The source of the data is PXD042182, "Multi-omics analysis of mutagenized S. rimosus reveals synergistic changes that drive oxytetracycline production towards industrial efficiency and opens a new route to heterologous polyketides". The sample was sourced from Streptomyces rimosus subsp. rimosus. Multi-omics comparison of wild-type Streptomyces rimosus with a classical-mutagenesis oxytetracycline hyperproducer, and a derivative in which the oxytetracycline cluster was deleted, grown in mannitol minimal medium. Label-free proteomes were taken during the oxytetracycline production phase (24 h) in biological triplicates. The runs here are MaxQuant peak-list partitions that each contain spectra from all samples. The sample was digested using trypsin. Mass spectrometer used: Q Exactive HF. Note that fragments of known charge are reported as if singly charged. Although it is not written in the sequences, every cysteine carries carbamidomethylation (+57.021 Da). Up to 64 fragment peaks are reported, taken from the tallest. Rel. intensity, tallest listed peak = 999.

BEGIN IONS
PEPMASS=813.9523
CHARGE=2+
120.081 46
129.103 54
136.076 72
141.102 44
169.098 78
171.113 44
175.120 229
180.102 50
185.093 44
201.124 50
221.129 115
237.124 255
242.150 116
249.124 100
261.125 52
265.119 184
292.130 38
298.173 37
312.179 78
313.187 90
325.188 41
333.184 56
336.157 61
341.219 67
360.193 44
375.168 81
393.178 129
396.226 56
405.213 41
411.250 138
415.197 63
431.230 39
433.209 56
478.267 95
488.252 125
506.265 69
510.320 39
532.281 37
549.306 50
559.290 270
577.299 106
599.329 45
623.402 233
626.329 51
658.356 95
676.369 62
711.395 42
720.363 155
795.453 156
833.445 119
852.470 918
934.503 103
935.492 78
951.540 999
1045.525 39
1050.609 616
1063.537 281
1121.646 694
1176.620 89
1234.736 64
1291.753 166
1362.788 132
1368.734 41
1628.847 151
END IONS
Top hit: TYAGLAVVGGDLVVHR
Assignment confidence: 0.99
Error: +0.7 ppm
Matched intensity: 74%
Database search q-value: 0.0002
Source protein: Neutral metalloproteinase (SRIMR7_42470, A0ABY3ZET9)
Residues: 84-99
Organism: Streptomyces rimosus
Residues the ladder does not order: T1-Y2, G10-D11
Fragment ions:
136.076 imm(Y)
171.113 internal GL
175.120 y1
237.124 a2
242.150 internal AGL
265.119 b2
292.130 internal YAG
312.179 y2
313.187 internal AGLA
336.157 b3
341.219 internal GLAV
375.168 b4-H2O
393.178 b4
405.213 internal YAGL
411.250 y3
478.267 a5
488.252 b5-H2O
506.265 b5
510.320 y4
549.306 a6
559.290 b6-H2O
577.299 b6
623.402 y5
658.356 b7-H2O
676.369 b7
795.453 y7
852.470 y8
951.540 y9
1050.609 y10
1121.646 y11
1234.736 y12
1291.753 y13
1362.788 y14